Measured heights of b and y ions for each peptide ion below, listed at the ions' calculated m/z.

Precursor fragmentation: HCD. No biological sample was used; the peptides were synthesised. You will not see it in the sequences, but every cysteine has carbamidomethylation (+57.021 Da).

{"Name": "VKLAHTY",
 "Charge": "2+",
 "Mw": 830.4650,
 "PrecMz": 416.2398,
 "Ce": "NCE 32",
 "peakList": [[182.081, 44, "y1"], [228.171, 20, "b2"], [275.179, 10, "b5++"], [283.129, 47, "y2"], [325.703, 5, "b6++"], [341.255, 9, "b3"], [366.706, 42, "y6++"], [420.188, 87, "y3"], [491.225, 38, "y4"], [549.351, 19, "b5"], [604.309, 100, "y5"], [650.398, 3, "b6"], [732.404, 58, "y6"]]}

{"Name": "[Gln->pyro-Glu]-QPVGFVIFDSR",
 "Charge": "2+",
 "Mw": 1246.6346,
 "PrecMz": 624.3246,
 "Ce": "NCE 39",
 "peakList": [[175.119, 10, "y1"], [209.092, 12, "b2"], [262.151, 100, "y2"], [308.160, 11, "b3"], [365.182, 63, "b4"], [377.178, 8, "y3"], [512.250, 13, "b5"], [524.246, 23, "y4"], [637.330, 52, "y5"], [736.399, 46, "y6"], [883.467, 7, "y7"], [940.489, 17, "y8"], [1039.557, 4, "y9"]]}

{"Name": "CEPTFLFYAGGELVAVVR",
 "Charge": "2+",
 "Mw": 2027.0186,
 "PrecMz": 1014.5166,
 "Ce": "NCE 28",
 "peakList": [[175.119, 16, "y1"], [274.187, 17, "y2"], [290.081, 32, "b2"], [373.256, 16, "y3"], [387.133, 5, "b3"], [444.293, 18, "y4"], [488.181, 8, "b4"], [635.249, 16, "b5"], [656.445, 7, "y6"], [748.333, 36, "b6"], [785.488, 5, "y7"], [842.509, 26, "y8"], [869.980, 72, "y16++"], [895.402, 31, "b7"], [899.531, 93, "y9"], [970.568, 78, "y10"], [1058.465, 6, "b8"], [1133.631, 100, "y11"], [1280.700, 98, "y12"], [1393.784, 42, "y13"], [1540.852, 14, "y14"]]}

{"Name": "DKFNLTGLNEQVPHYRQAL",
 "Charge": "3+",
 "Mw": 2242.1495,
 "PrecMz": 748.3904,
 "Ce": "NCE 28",
 "peakList": [[132.102, 10, "y1"], [244.129, 20, "b2"], [391.198, 10, "b3"], [394.214, 6, "y6++"], [442.741, 43, "y7++"], [487.299, 11, "y4"], [505.241, 4, "b4"], [566.785, 10, "b10++"], [618.325, 10, "b5"], [630.815, 5, "b11++"], [650.362, 14, "y5"], [677.847, 5, "y11++"], [719.372, 10, "b6"], [734.389, 7, "y12++"], [762.900, 11, "y13++"], [787.421, 9, "y6"], [813.423, 30, "y14++"], [869.965, 10, "y15++"], [884.474, 100, "y7"], [889.478, 6, "b8"], [926.987, 15, "y16++"], [983.542, 11, "y8"], [1000.521, 21, "y17++"], [1003.521, 5, "b9"], [1111.601, 6, "y9"]]}

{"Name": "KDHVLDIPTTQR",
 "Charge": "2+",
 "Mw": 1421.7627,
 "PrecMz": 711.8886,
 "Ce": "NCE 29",
 "peakList": [[175.119, 8, "y1"], [244.129, 3, "b2"], [381.188, 18, "b3"], [480.257, 46, "b4"], [590.328, 72, "y10++"], [593.341, 19, "b5"], [602.326, 66, "y5"], [647.841, 26, "y11++"], [708.367, 28, "b6"], [715.410, 60, "y6"], [821.452, 27, "b7"], [830.437, 49, "y7"], [943.521, 100, "y8"], [1042.589, 33, "y9"], [1179.648, 7, "y10"], [1294.675, 3, "y11"]]}

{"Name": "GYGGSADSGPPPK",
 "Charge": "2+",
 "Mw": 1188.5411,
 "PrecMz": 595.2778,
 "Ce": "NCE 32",
 "peakList": [[147.113, 2, "y1"], [221.092, 25, "b2"], [244.166, 10, "y2"], [278.114, 9, "b3"], [335.135, 2, "b4"], [341.218, 14, "y3"], [422.167, 2, "b5"], [438.271, 22, "y4"], [495.293, 10, "y5"], [566.767, 2, "y12++"], [582.325, 21, "y6"], [697.352, 25, "y7"], [768.389, 24, "y8"], [855.421, 18, "y9"], [912.442, 23, "y10"], [969.464, 100, "y11"]]}

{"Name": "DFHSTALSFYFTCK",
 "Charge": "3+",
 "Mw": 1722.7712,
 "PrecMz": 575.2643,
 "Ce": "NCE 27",
 "peakList": [[147.113, 3, "y1"], [278.133, 4, "y4++"], [307.143, 19, "y2"], [359.665, 16, "y5++"], [400.162, 7, "b3"], [408.191, 36, "y3"], [430.201, 8, "b8++"], [433.199, 8, "y6++"], [476.715, 2, "y7++"], [487.194, 5, "b4"], [503.735, 2, "b9++"], [555.260, 86, "y4"], [588.241, 7, "b5"], [659.278, 39, "b6"], [718.323, 100, "y5"], [772.362, 29, "b7"], [859.394, 25, "b8"], [865.391, 29, "y6"], [952.423, 31, "y7"], [1006.463, 8, "b9"], [1169.526, 3, "b10"]]}

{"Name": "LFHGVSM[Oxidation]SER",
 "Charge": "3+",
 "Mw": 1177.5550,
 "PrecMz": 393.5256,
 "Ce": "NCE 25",
 "peakList": [[175.119, 15, "y1"], [196.100, 3, "y3++"], [261.160, 5, "b2"], [269.618, 7, "y4++"], [277.658, 1, "b5++"], [304.162, 16, "y2"], [313.134, 16, "y5++"], [321.174, 3, "b6++"], [391.194, 100, "y3"], [394.692, 3, "b7++"], [398.219, 11, "b3"], [455.240, 16, "b4"], [459.709, 23, "y8++"], [533.243, 28, "y9++"], [538.229, 18, "y4"], [554.309, 22, "b5"], [625.261, 18, "y5"], [641.341, 15, "b6"], [781.351, 16, "y7"], [788.376, 1, "b7"]]}

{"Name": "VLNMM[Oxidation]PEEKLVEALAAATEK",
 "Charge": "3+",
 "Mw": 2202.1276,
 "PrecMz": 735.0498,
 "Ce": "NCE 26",
 "peakList": [[147.113, 3, "y1"], [213.160, 34, "b2"], [327.203, 16, "b3"], [377.203, 7, "y3"], [448.240, 11, "y4"], [458.243, 7, "b4"], [501.777, 2, "y10++"], [519.277, 23, "y5"], [544.759, 7, "b9++"], [558.319, 2, "y11++"], [590.314, 41, "y6"], [601.301, 22, "b10++"], [605.279, 26, "b5"], [622.366, 7, "y12++"], [650.836, 11, "b11++"], [703.398, 22, "y7"], [715.357, 12, "b12++"], [750.875, 16, "b13++"], [774.436, 25, "y8"], [799.935, 73, "y15++"], [807.417, 8, "b14++"], [842.936, 6, "b15++"], [873.453, 28, "y16++"], [878.455, 3, "b16++"], [903.478, 63, "y9"], [938.973, 29, "y17++"], [960.417, 3, "b8"], [964.497, 13, "b18++"], [995.995, 100, "y18++"], [1002.547, 16, "y10"], [1052.537, 13, "y19++"], [1088.511, 7, "b9"], [1115.631, 7, "y11"], [1201.596, 8, "b10"], [1300.664, 6, "b11"]]}

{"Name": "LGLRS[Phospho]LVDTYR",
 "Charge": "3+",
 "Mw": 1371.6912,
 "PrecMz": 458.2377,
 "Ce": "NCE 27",
 "peakList": [[171.113, 6, "b2"], [175.119, 6, "y1"], [220.119, 2, "y3++"], [277.632, 2, "y4++"], [338.182, 11, "y2"], [439.230, 31, "y3"], [467.742, 2, "b8++"], [545.258, 3, "y8++"], [554.257, 100, "y4"], [601.800, 14, "y9++"], [607.296, 2, "b5"], [630.311, 80, "y10++"], [653.325, 12, "y5"], [720.380, 2, "b6"], [766.409, 2, "y6"], [819.449, 2, "b7"]]}

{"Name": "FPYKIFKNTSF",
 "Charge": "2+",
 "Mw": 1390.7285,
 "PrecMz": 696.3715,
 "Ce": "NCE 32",
 "peakList": [[166.086, 56, "y1"], [245.128, 87, "b2"], [253.118, 47, "y2"], [354.166, 10, "y3"], [372.190, 6, "y6++"], [408.192, 30, "b3"], [468.209, 8, "y4"], [492.779, 14, "y8++"], [519.792, 9, "b8++"], [536.287, 38, "b4"], [570.316, 17, "b9++"], [574.311, 17, "y9++"], [596.304, 65, "y5"], [613.832, 26, "b10++"], [622.837, 100, "y10++"], [649.371, 54, "b5"], [743.372, 79, "y6"], [796.439, 26, "b6"], [856.456, 67, "y7"], [924.534, 12, "b7"], [984.551, 66, "y8"], [1038.577, 9, "b8"], [1139.625, 9, "b9"], [1147.615, 57, "y9"], [1244.667, 14, "y10"]]}